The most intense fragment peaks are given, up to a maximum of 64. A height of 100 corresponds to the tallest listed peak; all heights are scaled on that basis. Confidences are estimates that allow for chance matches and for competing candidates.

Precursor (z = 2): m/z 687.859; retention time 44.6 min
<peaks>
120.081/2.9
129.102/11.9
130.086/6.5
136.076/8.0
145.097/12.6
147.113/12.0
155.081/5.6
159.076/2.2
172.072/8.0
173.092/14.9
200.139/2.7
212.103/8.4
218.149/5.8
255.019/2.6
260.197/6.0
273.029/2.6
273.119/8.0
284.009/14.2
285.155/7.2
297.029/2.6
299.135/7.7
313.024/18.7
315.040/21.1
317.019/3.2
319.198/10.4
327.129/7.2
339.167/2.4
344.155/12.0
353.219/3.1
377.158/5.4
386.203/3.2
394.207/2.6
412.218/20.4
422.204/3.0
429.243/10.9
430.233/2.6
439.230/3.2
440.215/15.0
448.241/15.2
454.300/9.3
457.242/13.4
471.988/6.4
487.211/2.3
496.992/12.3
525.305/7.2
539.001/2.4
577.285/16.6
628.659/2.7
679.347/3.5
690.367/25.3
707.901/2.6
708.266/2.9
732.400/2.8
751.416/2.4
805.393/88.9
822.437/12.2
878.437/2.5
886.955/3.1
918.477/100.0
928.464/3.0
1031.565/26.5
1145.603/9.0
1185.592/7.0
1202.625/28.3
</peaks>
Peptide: ATGNLLDLEETAK 0.99
Matched intensity: 72%
Backbone bonds with an ion: 11 of 12
Protein match: Low density lipoprotein receptor adapter protein 1 (LDLRAP1, Q5SW96)
Species: Homo sapiens
Identified fragments: [(129.102, "y1-18"), (130.086, "y1-17"), (145.097, "a2"), (147.113, "y1"), (155.081, "b2-18"), (159.076, "int(TG)"), (172.072, "int(GN)"), (173.092, "b2"), (200.139, "y2-18"), (212.103, "b3-18"), (218.149, "y2"), (273.119, "int(TGN)"), (285.155, "int(GNL)"), (319.198, "y3"), (327.129, "b4-17"), (344.155, "b4"), (386.203, "int(TGNL)"), (429.243, "a5"), (430.233, "y4-18"), (439.230, "b5-18"), (440.215, "b5-17"), (448.241, "y4"), (457.242, "b5"), (577.285, "y5"), (679.347, "p-17^2+"), (690.367, "y6"), (805.393, "y7"), (918.477, "y8"), (1031.565, "y9"), (1145.603, "y10"), (1185.592, "y11-17"), (1202.625, "y11")]

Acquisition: The sample is from Homo sapiens. Peptides were fragmented with HCD.